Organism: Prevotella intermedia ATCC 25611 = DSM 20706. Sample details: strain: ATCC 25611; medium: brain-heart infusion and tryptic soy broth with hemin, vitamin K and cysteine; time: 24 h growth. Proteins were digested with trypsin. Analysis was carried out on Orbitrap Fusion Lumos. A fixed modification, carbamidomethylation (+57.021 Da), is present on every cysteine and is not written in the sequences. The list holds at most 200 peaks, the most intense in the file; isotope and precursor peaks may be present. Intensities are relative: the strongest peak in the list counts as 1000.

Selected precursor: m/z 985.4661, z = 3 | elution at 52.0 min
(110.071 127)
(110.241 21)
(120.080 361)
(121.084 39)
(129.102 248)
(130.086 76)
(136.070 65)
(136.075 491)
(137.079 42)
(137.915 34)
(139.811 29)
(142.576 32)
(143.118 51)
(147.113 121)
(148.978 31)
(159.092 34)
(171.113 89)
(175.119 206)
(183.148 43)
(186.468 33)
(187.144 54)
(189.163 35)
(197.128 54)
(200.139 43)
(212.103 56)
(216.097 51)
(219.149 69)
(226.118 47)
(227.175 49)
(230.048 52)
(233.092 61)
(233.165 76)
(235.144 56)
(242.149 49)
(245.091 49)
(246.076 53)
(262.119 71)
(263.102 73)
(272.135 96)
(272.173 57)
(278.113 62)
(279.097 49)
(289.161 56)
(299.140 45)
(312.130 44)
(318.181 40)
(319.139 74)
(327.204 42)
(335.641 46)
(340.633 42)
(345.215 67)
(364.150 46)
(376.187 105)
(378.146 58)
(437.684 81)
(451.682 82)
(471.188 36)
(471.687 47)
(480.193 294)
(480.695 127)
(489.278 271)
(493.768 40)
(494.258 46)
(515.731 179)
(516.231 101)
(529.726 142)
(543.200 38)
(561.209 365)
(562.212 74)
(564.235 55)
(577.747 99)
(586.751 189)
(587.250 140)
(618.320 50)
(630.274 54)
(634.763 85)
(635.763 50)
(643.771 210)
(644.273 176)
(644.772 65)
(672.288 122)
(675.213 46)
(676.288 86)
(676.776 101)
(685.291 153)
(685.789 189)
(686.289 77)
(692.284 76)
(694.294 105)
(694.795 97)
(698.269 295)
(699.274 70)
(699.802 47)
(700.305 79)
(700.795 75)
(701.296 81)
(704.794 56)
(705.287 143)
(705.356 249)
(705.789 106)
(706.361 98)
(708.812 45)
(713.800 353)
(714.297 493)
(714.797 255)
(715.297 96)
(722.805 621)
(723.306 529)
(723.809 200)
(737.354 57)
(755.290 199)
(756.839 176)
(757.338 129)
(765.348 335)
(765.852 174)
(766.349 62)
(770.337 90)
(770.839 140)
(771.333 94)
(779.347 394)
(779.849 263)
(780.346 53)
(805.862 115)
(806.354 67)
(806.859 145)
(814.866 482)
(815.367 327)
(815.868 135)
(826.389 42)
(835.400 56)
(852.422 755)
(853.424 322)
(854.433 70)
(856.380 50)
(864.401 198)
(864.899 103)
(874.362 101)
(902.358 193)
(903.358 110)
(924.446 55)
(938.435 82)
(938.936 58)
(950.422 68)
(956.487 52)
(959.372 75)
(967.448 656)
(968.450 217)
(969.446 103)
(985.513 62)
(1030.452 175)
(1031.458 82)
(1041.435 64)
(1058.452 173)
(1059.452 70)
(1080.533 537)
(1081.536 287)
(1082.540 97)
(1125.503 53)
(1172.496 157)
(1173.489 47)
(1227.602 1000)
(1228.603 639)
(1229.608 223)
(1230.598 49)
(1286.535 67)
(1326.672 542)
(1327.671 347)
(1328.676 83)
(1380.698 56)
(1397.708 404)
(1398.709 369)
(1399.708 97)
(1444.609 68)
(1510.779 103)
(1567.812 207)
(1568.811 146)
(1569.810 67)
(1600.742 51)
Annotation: 110.071 imm. H, 120.080 imm. F, 121.084 imm. F isotope, 143.118 internal GL-CO, 171.113 internal GL, 175.119 y1, 216.097 internal NT, 242.149 internal GLA, 262.119 internal GFG, 263.102 internal DF, 272.135 y2-NH3, 289.161 y2, 318.181 internal AVF, 340.633 b5-H2O++, 364.150 internal FSE, 376.187 internal FLD, 378.146 b6++, 451.682 b7++, 471.188 b8-H2O++, 480.193 b8++, 480.695 b8++ isotope, 489.278 y4, 529.726 b9++, 543.200 b4-H2O, 561.209 b4, 562.212 b4 isotope, 577.747 b10-H2O++, 586.751 b10++, 587.250 b10++ isotope, 618.320 y5, 634.763 b11-H2O++, 643.771 b11++, 644.273 b11++ isotope, 644.772 b11++ 2nd isotope, 685.291 b12-H2O++, 685.789 b12-H2O++ isotope, 686.289 b12-H2O++ 2nd isotope, 694.294 b12++, 694.795 b12++ isotope, 698.269 b5, 699.274 b5 isotope, 705.356 y6, 706.361 y6 isotope, 713.800 b13-H2O++, 714.297 b13-NH3++, 714.797 b13-NH3++ isotope, 715.297 b13-NH3++ 2nd isotope, 722.805 b13++, 723.306 b13++ isotope, 723.809 b13++ 2nd isotope, 755.290 b6, 770.337 b14-H2O++, 770.839 b14-NH3++, 779.347 b14++, 779.849 b14++ isotope, 780.346 b14++ 2nd isotope, 805.862 b15-H2O++, 806.354 b15-NH3++, 814.866 b15++, 815.367 b15++ isotope, 815.868 b15++ 2nd isotope, 835.400 y7-NH3, 852.422 y7, 853.424 y7 isotope, 854.433 y7 2nd isotope, 864.401 b16++, 864.899 b16++ isotope, 874.362 a7, 902.358 b7, 903.358 b7 isotope, 950.422 y8-NH3, 959.372 b8, 967.448 y8, 968.450 y8 isotope, 969.446 y8 2nd isotope, 1030.452 a9, 1031.458 a9 isotope, 1058.452 b9, 1059.452 b9 isotope, 1080.533 y9, 1081.536 y9 isotope, 1082.540 y9 2nd isotope, 1172.496 b10, 1173.489 b10 isotope, 1227.602 y10, 1228.603 y10 isotope, 1229.608 y10 2nd isotope, 1286.535 b11, 1326.672 y11, 1327.671 y11 isotope, 1328.676 y11 2nd isotope, 1397.708 y12, 1398.709 y12 isotope, 1399.708 y12 2nd isotope, 1444.609 b13, 1510.779 y13, 1567.812 y14, 1568.811 y14 isotope, 1569.810 y14 2nd isotope
Leading candidate: ERCDHGFGVNNTGLAVFLDFSESINR [0.99]
Theoretical neutral mass: 2953.3777 Da; Bonds covered: 21 of 25; From protein: succinate dehydrogenase (sdhA, A0A0S3UKA6); Organism: Prevotella intermedia; Neutral mass: 2953.376 Da; Stretches of unproven order: E1-D4, S23-I24